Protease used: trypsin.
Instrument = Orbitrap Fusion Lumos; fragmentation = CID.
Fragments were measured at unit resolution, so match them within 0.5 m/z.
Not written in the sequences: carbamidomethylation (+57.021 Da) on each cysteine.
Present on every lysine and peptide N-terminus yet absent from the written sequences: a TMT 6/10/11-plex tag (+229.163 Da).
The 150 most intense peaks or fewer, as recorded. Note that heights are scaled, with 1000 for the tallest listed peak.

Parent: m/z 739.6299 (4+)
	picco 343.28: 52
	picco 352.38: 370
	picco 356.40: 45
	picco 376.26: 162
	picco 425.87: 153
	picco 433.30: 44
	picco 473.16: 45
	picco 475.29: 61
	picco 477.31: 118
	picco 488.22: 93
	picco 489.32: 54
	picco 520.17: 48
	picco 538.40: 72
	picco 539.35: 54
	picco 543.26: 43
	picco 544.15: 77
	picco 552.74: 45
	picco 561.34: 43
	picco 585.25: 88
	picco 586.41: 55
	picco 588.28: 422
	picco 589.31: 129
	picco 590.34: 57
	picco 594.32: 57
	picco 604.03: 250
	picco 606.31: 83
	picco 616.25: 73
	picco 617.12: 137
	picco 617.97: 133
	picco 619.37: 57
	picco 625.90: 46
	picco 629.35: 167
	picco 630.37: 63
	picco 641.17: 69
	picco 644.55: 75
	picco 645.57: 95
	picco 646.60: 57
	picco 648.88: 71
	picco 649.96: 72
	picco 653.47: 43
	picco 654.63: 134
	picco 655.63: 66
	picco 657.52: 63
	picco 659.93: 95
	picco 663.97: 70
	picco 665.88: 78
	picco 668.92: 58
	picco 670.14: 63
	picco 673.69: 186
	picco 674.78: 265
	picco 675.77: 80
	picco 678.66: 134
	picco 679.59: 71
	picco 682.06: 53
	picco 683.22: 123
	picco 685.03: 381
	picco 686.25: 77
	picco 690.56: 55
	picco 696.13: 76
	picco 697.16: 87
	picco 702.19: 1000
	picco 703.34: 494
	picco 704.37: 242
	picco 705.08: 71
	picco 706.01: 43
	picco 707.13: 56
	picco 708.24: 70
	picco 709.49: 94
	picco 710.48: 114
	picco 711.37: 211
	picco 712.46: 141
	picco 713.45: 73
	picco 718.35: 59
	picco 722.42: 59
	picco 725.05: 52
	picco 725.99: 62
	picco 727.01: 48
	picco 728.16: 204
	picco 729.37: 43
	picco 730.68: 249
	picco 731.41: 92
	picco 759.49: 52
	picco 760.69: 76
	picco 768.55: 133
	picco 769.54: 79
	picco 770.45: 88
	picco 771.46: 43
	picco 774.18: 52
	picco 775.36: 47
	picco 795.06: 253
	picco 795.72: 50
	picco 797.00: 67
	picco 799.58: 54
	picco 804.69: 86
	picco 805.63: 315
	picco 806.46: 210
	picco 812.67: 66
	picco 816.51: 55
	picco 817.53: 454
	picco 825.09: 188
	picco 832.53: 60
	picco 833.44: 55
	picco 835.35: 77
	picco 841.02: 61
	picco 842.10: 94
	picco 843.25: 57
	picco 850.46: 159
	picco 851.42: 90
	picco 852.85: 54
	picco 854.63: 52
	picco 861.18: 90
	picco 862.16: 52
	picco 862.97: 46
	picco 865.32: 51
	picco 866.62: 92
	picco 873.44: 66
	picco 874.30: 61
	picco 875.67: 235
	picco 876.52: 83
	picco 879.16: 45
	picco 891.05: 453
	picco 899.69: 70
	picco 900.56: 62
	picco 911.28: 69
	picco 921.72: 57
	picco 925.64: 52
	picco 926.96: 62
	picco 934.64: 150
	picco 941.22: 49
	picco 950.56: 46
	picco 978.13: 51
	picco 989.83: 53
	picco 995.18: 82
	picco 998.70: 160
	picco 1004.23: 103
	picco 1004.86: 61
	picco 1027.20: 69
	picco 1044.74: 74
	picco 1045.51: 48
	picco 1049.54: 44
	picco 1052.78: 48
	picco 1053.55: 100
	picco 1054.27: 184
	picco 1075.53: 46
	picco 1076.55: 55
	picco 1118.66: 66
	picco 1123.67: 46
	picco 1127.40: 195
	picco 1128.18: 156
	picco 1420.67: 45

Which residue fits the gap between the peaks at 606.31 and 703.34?
The match is proline (P): gap 97.03, residue mass 97.05.

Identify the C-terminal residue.
Lysine [K].

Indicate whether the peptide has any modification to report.
Modifications to report: none.

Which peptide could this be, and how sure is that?
1. NMIPFDQMTIDDLNEVFPETK (confidence 0.90)

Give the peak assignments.
352.38 → y4^2+
376.26 → y1
425.87 → y5^2+
477.31 → y2
588.28 → b3
606.31 → y3
703.34 → y4
704.37 → y4 13C
768.55 → y11^2+ or b11^2+
825.09 → y12^2+
850.46 → y5
851.42 → y5 13C
875.67 → y13^2+
1053.55 → b16^2+ or y16-H2O^2+
1075.53 → b7

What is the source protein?
ATP synthase peripheral stalk subunit d, mitochondrial (Atp5pd, P31399), residues 124 to 144.

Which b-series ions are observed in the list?
b3 and b7.

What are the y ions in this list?
y1, y2, y3, y4, y5, y12 and y13.

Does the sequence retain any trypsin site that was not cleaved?
It has none.